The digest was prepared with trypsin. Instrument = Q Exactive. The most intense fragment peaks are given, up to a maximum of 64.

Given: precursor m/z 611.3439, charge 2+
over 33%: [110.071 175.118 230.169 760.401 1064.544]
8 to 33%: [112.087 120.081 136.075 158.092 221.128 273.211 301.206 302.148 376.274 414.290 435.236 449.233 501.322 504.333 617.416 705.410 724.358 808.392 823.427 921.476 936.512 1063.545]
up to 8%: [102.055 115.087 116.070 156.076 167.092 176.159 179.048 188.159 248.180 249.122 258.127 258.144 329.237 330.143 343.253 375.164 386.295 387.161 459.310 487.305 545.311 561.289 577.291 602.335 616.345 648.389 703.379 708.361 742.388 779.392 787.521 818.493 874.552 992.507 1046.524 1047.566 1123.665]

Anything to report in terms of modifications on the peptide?
Yes. To be listed: a TMT 6/10/11-plex tag on the N-terminus.

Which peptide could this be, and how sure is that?
(tmt)-ALSFGIGGDR (confident)

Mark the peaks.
{"immonium R-NH3": 112.087, "immonium F": 120.081, "y1-NH3": 158.092, "y1": 175.118, "tag ion": 230.169, "a1": 273.211, "b1": 301.206, "y3-NH3": 330.143, "a2": 386.295, "y4-NH3": 387.161, "b2": 414.290, "b3": 501.322, "precursor-H2O(2+)": 602.335, "b4": 648.389, "b5": 705.410, "y8": 808.392, "b6": 818.493, "y9": 921.476, "b9": 1047.566}

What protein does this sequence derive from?
SGNH hydrolase-type esterase domain-containing protein (NEMVEDRAFT_v1g16334, A7SUP9), residues 47 to 56.